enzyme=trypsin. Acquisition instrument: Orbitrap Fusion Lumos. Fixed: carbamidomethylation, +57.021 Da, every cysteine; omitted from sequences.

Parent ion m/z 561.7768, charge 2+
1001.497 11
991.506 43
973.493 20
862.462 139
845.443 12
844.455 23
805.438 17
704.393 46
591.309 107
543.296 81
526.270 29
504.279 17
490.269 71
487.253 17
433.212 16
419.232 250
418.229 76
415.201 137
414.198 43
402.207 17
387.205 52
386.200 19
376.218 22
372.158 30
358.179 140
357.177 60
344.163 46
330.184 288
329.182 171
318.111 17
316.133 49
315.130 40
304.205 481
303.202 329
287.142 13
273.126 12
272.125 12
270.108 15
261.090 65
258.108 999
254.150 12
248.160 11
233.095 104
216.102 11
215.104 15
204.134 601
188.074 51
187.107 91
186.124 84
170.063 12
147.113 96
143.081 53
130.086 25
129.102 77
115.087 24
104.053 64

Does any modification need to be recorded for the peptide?
Nope.

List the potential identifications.
#1 MEGTISQQTK [confident]

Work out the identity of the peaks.
147.11: y1+; 248.16: y2+; 376.22: y3+; 504.28: y4+; 591.31: y5+; 704.39: y6+; 805.44: y7+; 862.46: y8+; 991.51: y9+; 261.09: b2+; 318.11: b3+; 129.10: y1-H2O+; 130.09: y1-NH3+; 487.25: y4-NH3+; 844.46: y8-H2O+; 845.44: y8-NH3+; 973.49: y9-H2O+; 233.10: a2+; 104.05: imm. M